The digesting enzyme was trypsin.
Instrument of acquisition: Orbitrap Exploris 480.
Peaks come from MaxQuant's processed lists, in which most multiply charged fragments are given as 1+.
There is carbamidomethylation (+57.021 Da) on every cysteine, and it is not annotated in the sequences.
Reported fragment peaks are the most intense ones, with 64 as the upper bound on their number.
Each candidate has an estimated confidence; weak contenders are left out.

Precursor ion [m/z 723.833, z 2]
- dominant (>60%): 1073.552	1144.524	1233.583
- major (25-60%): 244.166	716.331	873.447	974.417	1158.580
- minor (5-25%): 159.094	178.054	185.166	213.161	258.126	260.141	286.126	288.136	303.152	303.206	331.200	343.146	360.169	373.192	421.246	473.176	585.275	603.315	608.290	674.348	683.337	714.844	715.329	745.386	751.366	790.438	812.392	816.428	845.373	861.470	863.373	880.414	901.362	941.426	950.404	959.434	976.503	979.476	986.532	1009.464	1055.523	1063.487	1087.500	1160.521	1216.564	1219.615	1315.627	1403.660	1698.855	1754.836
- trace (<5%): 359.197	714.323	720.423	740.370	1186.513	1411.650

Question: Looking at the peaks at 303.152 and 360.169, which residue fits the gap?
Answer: A difference of 57.017 is observed; it matches glycine (G), residue mass 57.021.

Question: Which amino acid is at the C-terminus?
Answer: K (lysine).

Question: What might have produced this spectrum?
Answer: MK[+43.0058]GLEEPEMDPK (90%)

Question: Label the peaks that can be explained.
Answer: 1144.524 = y10, 244.166 = y2, 716.331 = y6, 974.417 = y8, 303.152 = b2, 845.373 = y7, 1087.500 = y9, 343.146 = b3-NH3, 360.169 = b3, 286.126 = b2-NH3, 715.329 = prec-NH3++, 585.275 = b5-NH3, 1315.627 = y11, 359.197 = y3

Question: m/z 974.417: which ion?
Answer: m/z: 974.417 | Ion: y8 | Description: the last 8 residues (EEPEMDPK), charge 1+

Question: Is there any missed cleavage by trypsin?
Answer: The peptide contains none.

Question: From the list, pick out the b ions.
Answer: b2 and b3.

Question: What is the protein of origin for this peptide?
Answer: Heterogeneous nuclear ribonucleoprotein U-like protein 2 (HNRNPUL2, Q1KMD3), residues 495 to 506.